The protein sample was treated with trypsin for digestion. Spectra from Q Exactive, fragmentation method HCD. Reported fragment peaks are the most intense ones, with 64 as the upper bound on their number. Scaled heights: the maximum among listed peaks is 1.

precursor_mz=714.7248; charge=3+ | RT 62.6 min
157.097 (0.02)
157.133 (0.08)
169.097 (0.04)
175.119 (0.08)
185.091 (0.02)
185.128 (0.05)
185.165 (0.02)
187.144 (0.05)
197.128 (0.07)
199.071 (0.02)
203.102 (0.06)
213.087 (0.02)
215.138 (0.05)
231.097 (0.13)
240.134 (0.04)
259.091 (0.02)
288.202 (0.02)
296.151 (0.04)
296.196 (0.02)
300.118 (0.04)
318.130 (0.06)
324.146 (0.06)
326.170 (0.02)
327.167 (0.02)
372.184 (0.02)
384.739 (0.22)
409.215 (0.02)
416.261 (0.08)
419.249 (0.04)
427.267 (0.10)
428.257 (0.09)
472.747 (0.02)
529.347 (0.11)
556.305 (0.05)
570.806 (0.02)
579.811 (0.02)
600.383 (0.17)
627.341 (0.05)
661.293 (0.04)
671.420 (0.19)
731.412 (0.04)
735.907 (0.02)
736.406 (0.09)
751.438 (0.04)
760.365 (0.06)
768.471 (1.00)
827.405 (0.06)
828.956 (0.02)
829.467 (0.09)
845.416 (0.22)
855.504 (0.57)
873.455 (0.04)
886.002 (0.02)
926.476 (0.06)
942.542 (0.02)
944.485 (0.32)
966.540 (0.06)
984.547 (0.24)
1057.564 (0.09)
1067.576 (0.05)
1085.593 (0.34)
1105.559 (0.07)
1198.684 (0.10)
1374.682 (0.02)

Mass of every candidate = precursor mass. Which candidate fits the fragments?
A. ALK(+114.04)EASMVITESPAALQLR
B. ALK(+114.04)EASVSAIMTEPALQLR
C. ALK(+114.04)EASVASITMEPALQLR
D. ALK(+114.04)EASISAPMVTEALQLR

Answer: A (ALK(+114.04)EASMVITESPAALQLR).

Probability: 99%
Ions assigned: 175.119 = y(1) | 288.202 = y(2) | 416.261 = y(3) | 529.347 = y(4) | 600.383 = y(5) | 671.420 = y(6) | 768.471 = y(7) | 384.739 = y(7)++ | 855.504 = y(8) | 428.257 = y(8)++ | 984.547 = y(9) | 1085.593 = y(10) | 1198.684 = y(11) | 185.128 = b(2) | 427.267 = b(3) | 556.305 = b(4) | 627.341 = b(5) | 845.416 = b(7) | 944.485 = b(8) | 472.747 = b(8)++ | 1057.564 = b(9) | 579.811 = b(10)++ | 1374.682 = b(12) | 751.438 = y(7)-NH3 | 419.249 = y(8)-H2O++ | 966.540 = y(9)-H2O | 1067.576 = y(10)-H2O | 827.405 = b(7)-H2O | 926.476 = b(8)-H2O | 570.806 = b(10)-H2O++ | 157.133 = a(2) | 157.097 = SP-CO internal | 169.097 = PA internal | 185.091 = SP internal | 187.144 = IT-CO internal | 197.128 = IT-H2O internal | 203.102 = TE-CO internal | 213.087 = TE-H2O internal | 215.138 = IT internal | 231.097 = TE internal | 240.134 = PAA internal | 300.118 = TES-H2O internal | 318.130 = TES internal | 327.167 = SPAA internal | 372.184 = K(+114.04)E internal